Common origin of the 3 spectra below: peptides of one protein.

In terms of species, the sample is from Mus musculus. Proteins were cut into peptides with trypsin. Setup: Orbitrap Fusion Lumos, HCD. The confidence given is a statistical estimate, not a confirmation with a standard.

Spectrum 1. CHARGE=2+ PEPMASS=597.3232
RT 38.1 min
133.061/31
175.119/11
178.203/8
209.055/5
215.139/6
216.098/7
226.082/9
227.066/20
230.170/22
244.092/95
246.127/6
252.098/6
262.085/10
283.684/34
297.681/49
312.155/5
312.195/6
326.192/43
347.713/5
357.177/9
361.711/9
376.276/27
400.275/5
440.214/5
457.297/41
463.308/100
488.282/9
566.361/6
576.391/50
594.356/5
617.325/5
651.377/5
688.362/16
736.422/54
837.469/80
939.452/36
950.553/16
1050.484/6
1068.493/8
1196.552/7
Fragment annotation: 376.276 y1 +K(tmt), 463.308 y2 +S, 576.391 y3 +I, 736.422 y4 +C(cam), 837.469 y5 +T, 950.553 y6 +I, 244.092 b2 +DQ, 357.177 b3 +I, 226.082 b2-H2O, 227.066 b2-NH3, 440.214 b4-H2O, 216.098 a2, 215.139 int IT, 262.085 int TC(cam), 230.170 cleaved tag
Call: DQITC(cam)ISK(tmt) (confident)

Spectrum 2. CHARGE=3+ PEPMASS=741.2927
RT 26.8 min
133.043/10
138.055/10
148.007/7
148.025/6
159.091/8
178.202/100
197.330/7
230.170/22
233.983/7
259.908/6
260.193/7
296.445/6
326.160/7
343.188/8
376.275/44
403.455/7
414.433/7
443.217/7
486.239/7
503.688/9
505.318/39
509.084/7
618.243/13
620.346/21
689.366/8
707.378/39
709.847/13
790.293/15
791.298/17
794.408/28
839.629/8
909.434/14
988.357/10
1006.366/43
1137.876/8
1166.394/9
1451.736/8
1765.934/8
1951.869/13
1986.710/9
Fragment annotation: 376.275 y1 +K(tmt), 505.318 y2 +E, 620.346 y3 +D, 707.378 y4 +S, 794.408 y5 +S, 909.434 y6 +D, 343.188 b2 +WR, 618.243 b4 +C(cam)D, 790.293 b6 +GD, 1006.366 b8 +TD, 503.688 b8++, 1166.394 b9 +C(cam), 689.366 y4-H2O, 326.160 b2-NH3, 988.357 b8-H2O, 133.043 imm. C(cam), 159.091 imm. W, 230.170 cleaved tag
Call: WRC(cam)DGDTDC(cam)M(ox)DSSDEK(tmt) (confident)

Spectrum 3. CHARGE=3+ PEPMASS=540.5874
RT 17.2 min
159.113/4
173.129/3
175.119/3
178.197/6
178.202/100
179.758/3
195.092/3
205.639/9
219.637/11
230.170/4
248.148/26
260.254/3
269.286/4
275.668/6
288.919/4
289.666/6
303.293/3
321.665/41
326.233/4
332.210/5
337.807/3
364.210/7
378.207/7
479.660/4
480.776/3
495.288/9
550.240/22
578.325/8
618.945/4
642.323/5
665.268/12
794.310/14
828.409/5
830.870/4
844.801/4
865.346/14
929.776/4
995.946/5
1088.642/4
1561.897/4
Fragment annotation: 175.119 y1 +R, 550.240 y5, 665.268 y6 +D, 794.310 y7 +E, 865.346 y8 +A, 219.637 b2++ +(tmt)-AH, 495.288 b3 +G, 248.148 b3++, 642.323 b4 +M(ox), 321.665 b4++, 378.207 b5++ +L, 578.325 b4-CH4SO, 230.170 cleaved tag
Call: (tmt)-AHGM(ox)LAEDGASC(cam)R (confident)

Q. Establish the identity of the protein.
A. Prolow-density lipoprotein receptor-related protein 1 (Lrp1, Q91ZX7).